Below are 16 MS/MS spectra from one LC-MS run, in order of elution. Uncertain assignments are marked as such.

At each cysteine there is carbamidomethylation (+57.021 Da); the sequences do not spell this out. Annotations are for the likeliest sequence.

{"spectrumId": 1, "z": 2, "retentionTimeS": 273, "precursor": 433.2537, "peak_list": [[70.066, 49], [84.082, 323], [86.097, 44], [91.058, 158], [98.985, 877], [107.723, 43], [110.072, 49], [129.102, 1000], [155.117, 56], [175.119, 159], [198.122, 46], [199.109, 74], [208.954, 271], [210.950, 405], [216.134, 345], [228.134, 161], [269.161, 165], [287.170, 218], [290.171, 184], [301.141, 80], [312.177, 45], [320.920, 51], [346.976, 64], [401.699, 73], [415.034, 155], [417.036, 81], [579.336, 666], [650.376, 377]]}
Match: no confident match

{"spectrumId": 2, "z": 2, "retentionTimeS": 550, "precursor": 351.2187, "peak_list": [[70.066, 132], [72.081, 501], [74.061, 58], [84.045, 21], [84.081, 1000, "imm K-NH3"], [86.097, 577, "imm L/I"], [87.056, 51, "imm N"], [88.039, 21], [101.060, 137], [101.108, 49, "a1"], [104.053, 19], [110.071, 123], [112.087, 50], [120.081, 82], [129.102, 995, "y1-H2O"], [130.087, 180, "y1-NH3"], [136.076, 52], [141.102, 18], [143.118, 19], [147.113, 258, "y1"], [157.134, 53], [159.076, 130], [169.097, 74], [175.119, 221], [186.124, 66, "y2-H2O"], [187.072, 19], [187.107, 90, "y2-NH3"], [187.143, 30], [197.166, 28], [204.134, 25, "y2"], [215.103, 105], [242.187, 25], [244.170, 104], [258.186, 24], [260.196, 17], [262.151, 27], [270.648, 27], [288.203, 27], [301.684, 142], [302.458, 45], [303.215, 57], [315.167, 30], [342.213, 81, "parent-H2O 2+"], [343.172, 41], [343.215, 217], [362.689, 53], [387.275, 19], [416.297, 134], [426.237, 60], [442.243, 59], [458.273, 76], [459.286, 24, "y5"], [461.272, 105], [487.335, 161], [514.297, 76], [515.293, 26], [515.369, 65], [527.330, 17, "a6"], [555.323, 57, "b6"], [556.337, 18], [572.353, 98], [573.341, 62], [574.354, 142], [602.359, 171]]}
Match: KNLAAGK
Assignment confidence: 0.35
Lower-ranked matches: KPSGKGK (prob. 0.20)
More than one sequence is compatible with the scan.

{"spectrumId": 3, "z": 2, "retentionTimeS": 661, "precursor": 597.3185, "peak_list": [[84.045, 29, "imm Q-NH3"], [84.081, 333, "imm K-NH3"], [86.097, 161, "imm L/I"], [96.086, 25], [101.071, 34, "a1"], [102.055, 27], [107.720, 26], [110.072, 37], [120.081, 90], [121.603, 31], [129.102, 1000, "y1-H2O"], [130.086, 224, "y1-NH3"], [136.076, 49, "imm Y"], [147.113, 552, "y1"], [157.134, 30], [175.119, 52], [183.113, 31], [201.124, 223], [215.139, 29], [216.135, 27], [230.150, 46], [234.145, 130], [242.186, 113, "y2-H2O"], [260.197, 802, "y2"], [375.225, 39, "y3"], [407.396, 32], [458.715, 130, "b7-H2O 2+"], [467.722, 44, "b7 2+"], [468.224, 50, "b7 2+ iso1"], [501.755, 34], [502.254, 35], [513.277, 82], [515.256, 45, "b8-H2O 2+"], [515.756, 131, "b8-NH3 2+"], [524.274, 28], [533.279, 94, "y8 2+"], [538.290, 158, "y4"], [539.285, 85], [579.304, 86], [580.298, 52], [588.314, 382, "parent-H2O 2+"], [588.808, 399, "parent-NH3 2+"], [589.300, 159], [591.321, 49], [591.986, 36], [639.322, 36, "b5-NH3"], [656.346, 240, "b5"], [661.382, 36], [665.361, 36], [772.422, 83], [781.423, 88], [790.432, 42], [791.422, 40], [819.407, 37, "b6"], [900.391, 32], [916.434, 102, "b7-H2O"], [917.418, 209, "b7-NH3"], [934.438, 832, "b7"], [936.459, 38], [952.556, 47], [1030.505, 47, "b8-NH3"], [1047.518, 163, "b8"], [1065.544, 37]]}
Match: QKRQDYDLK
Assignment confidence: 0.80

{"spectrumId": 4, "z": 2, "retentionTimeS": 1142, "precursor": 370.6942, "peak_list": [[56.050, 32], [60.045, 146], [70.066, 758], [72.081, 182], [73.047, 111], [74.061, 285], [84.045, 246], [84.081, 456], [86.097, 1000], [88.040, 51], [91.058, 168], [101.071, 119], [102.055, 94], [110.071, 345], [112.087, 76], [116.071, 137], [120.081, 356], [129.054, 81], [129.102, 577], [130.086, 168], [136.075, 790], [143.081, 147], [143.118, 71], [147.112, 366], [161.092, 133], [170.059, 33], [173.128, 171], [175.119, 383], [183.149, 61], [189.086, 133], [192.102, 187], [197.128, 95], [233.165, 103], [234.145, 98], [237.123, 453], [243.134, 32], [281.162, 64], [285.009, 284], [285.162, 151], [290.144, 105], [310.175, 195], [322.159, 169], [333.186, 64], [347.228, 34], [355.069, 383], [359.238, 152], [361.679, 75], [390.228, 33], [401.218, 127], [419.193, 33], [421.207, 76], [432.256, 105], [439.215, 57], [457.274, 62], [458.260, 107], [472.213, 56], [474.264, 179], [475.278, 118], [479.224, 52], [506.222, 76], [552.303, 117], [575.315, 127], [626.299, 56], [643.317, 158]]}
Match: not identified

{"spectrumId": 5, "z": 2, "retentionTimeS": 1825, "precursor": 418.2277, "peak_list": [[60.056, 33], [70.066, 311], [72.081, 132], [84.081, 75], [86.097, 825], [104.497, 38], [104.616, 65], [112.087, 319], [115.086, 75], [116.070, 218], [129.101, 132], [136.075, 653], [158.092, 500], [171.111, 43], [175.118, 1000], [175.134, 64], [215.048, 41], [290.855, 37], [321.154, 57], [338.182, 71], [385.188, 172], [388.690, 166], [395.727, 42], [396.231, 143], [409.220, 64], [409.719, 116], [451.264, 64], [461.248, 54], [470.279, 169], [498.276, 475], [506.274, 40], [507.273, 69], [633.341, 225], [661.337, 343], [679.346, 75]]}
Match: none found

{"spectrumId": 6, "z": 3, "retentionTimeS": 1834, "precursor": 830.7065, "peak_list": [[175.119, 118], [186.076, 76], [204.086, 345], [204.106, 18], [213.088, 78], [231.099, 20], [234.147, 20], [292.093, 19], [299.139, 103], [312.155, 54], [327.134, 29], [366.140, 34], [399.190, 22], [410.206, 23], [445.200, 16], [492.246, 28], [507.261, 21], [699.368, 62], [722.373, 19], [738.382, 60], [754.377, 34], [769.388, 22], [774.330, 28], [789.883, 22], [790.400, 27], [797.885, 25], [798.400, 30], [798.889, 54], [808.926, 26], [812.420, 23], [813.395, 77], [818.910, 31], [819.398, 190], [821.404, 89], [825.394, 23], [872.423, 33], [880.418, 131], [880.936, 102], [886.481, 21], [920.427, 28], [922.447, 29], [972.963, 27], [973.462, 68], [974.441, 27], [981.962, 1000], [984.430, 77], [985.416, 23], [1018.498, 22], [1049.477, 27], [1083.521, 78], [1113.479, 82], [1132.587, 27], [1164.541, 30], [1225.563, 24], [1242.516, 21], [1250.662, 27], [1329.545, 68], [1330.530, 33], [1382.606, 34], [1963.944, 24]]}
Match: unidentified

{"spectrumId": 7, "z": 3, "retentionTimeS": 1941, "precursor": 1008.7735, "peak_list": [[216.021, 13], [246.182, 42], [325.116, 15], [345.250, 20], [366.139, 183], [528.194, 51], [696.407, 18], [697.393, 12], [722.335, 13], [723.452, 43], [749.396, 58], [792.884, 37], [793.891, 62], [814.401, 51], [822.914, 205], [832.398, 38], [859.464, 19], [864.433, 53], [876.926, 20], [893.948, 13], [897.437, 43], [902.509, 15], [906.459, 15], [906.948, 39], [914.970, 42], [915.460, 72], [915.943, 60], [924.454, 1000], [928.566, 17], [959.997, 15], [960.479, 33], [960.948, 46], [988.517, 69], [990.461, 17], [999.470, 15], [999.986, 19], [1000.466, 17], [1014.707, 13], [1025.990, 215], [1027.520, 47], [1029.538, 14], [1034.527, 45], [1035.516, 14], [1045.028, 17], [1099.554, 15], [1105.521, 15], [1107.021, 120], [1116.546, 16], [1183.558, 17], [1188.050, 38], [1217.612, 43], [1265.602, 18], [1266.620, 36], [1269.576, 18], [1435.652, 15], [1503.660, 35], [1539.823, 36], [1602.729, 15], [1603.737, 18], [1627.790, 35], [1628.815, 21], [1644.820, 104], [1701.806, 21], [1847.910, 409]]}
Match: not identified

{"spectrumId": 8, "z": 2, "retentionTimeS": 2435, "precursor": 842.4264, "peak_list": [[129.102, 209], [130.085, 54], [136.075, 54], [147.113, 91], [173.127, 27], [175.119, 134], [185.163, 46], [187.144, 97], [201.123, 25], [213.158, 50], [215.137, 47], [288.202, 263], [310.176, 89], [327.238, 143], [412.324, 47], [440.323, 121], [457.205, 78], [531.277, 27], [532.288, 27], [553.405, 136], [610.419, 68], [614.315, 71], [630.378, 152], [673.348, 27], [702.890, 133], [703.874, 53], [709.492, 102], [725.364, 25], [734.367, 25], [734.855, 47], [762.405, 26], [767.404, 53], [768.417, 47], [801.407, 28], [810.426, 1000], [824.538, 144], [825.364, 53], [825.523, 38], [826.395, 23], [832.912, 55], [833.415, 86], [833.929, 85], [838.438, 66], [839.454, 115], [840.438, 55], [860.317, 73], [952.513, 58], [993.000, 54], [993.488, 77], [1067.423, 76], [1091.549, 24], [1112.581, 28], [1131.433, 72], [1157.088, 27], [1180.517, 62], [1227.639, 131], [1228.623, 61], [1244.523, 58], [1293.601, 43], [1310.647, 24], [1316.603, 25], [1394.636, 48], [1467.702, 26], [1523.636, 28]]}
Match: not identified

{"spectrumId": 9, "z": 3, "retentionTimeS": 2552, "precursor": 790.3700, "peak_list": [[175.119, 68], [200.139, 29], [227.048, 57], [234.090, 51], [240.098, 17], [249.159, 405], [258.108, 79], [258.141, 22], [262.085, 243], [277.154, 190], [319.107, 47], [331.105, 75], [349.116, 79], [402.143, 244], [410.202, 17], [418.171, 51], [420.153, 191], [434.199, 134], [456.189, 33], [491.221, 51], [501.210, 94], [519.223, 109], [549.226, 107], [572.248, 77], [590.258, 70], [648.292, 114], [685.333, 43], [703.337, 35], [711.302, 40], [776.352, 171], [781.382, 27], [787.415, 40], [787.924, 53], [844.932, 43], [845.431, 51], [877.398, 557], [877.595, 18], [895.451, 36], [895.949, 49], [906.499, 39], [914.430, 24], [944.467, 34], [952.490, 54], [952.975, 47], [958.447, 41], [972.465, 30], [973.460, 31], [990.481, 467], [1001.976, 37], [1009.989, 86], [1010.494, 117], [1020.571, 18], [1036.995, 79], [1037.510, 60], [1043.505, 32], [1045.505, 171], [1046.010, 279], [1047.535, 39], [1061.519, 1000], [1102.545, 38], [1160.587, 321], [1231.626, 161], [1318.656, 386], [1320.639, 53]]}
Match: none found
Seems to contain ions of: TCSAVALTQVDSGDR [z=2] - 175.12 = y1, 262.09 = b2, 349.12 = b3, 420.15 = b4, 434.20 = y4, 519.22 = b5, 549.23 = y5, 590.26 = b6, 648.29 = y6, 776.35 = y7, 877.40 = y8, 990.48 = y9, 1061.52 = y10, 1160.59 = y11, 1231.63 = y12, 1318.66 = y13

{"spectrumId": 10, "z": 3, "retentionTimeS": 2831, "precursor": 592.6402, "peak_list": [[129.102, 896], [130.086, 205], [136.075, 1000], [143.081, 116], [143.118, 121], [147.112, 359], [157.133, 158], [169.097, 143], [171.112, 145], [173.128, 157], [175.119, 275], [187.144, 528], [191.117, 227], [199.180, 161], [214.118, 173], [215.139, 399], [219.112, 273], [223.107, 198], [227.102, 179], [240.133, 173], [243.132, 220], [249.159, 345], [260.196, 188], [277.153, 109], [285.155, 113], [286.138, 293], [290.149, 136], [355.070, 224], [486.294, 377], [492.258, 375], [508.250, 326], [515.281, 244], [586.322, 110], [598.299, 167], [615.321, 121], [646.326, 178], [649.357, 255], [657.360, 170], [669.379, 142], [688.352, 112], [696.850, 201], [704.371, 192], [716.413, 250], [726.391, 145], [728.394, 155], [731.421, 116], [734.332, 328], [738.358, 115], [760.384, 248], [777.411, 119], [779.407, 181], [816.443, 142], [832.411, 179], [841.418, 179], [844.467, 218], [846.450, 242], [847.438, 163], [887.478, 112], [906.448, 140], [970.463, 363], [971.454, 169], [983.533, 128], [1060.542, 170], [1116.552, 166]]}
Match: unknown

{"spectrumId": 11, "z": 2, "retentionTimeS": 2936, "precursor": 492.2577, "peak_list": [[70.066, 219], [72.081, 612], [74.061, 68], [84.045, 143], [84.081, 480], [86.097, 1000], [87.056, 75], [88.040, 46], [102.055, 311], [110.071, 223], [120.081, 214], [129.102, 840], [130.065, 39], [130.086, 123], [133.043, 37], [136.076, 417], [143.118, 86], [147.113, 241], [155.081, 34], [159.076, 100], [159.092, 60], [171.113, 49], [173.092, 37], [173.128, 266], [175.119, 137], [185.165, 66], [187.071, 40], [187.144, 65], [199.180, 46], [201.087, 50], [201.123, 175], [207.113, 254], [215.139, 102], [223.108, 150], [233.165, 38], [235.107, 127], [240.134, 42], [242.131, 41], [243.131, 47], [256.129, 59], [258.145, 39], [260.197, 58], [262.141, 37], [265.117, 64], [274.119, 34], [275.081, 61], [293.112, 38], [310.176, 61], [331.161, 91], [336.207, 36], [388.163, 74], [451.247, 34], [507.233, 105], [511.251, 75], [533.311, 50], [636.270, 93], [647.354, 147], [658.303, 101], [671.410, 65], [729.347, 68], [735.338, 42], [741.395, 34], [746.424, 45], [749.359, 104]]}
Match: no reliable match

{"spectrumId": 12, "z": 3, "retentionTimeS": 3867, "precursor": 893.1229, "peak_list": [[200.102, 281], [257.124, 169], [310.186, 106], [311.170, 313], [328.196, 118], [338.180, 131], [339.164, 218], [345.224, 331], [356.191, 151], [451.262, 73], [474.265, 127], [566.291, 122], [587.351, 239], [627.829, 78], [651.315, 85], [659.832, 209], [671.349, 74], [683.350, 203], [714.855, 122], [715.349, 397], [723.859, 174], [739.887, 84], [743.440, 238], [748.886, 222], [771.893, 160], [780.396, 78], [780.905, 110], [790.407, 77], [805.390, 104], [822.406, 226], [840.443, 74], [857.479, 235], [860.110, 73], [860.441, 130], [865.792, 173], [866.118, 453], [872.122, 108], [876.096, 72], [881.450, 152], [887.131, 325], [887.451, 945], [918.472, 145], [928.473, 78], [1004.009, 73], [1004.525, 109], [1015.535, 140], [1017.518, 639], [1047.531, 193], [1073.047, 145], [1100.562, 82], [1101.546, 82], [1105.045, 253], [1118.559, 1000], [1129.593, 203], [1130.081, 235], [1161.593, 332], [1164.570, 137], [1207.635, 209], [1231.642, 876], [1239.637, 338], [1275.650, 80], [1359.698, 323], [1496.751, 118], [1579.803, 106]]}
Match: unknown

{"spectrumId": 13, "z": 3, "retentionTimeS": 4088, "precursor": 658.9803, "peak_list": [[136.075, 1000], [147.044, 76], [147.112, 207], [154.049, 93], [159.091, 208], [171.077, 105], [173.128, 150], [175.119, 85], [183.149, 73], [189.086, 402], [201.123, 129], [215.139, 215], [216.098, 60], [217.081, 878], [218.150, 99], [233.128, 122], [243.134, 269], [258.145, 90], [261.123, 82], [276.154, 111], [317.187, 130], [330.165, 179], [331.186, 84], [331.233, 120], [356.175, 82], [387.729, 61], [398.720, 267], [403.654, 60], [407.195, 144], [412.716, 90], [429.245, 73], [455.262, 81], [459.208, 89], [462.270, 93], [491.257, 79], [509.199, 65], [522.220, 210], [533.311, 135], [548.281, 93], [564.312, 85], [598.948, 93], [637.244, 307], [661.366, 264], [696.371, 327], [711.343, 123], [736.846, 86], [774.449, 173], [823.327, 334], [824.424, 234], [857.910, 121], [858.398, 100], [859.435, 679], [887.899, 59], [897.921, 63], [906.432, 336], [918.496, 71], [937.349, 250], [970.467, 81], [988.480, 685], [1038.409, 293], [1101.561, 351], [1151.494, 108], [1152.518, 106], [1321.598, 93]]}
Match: no reliable match

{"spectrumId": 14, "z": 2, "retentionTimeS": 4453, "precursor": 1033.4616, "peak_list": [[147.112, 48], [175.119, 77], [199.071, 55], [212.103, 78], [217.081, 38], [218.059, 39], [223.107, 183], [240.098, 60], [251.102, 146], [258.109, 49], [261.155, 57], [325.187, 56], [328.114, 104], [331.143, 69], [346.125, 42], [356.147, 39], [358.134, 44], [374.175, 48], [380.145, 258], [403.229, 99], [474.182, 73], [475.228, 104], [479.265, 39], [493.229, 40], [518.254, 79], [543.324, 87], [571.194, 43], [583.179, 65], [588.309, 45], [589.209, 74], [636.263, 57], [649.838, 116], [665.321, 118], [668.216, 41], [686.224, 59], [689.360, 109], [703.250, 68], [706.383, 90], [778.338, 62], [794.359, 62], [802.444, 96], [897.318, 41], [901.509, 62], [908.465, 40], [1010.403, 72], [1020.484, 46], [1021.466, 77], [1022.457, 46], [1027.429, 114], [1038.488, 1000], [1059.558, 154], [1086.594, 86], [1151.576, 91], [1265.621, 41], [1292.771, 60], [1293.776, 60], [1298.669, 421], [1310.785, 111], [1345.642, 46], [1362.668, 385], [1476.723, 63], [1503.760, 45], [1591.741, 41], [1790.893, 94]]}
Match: unassigned

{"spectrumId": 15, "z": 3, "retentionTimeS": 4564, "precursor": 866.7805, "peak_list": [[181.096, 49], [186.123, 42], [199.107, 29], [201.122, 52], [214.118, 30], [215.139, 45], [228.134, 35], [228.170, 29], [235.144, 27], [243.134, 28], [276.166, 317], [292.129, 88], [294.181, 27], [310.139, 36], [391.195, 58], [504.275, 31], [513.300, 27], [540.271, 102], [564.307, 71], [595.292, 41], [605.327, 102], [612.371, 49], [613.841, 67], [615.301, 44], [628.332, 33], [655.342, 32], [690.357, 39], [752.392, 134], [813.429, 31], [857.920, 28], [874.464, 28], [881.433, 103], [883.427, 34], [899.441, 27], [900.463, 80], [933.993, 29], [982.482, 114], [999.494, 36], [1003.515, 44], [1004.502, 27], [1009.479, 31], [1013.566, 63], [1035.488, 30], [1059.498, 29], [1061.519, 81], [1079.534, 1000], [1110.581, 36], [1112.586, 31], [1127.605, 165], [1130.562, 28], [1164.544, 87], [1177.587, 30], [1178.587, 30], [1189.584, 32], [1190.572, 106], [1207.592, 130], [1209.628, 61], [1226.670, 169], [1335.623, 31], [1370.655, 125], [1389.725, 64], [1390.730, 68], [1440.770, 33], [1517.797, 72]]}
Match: no confident match
Seems to contain ions of: VKVDGLSNSLNVYQPTEFTIDTR [z=3] - 228.17 = b2, 276.17 = y2, 391.20 = y3, 504.28 = y4, 605.33 = y5, 612.37 = b6, 752.39 = y6, 881.43 = y7, 982.48 = y8, 1013.57 = b10, 1079.53 = y9, 1127.61 = b11, 1207.59 = y10, 1226.67 = b12, 1370.66 = y11, 1517.80 = b14

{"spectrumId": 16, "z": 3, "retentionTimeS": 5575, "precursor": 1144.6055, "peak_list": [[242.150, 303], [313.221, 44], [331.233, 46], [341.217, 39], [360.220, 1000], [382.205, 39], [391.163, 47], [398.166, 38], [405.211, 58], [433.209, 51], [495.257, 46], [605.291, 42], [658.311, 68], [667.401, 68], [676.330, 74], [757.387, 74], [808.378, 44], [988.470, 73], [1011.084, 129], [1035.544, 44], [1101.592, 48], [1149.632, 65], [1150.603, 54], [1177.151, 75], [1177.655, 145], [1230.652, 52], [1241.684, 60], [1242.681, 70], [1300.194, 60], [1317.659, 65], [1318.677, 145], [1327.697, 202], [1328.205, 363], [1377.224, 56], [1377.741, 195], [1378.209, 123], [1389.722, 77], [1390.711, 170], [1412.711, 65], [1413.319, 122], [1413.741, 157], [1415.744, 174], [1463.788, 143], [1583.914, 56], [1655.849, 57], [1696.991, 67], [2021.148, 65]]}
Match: none found

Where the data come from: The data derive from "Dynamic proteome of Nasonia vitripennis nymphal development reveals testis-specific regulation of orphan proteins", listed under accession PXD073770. Organism: Nasonia vitripennis. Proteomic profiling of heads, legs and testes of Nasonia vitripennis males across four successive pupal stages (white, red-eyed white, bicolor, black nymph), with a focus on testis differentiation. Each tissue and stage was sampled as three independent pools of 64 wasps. The proteins had been digested by trypsin. The mass spectrometer was Q Exactive HF.